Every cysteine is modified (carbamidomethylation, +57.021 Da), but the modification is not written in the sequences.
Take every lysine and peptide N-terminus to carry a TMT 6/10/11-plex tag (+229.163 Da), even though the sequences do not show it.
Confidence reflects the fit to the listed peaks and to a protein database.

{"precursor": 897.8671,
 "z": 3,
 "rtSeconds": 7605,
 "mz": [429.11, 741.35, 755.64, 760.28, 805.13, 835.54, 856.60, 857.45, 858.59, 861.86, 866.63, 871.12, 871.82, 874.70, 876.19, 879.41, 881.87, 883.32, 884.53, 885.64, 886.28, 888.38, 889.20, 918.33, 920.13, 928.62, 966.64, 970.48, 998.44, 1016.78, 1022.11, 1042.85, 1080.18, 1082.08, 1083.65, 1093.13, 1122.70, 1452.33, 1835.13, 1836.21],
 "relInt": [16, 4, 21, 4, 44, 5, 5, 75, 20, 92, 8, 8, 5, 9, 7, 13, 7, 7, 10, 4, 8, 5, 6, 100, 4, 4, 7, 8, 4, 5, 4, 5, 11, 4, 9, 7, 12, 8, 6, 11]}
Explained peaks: y5 (760.28), y6 +P (857.45), y6++ (429.11), y7 +I (970.48), y8 +L (1083.65), b11++ (755.64), b12++ +V (805.13), b13++ +L (861.86), b14 +I (1835.13), b14++ (918.33), b15++ +P (966.64), y14-H2O++ (881.87), y18-H2O++ (1122.70), y6 isotope (858.59)
Assignment: SLRPEVEQNNLVLIPPSLSK
Confidence: fairly high, 90%
Modifications: only the fixed ones; Chemical formula: C115[13C]8H209N29[15N]2O35; Calculated monoisotopic mass: 2690.5736 Da; Error: +2.2 ppm; Explained intensity: 71%; Backbone bonds with an ion: 5 of 19; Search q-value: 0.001; From protein: Insulin-like growth factor 1 receptor (Igf1r, Q60751); Position in protein: 1094-1113; Observed mass: 2690.579 Da; Order not shown by the fragments: S1-L11, P16-K20

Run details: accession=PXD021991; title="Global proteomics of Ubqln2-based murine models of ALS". The study's record names Homo sapiens and Mus musculus. Proteins were digested with trypsin. Fragment ions were generated by CID. Fragment masses are of low resolution, good to about 0.5 m/z.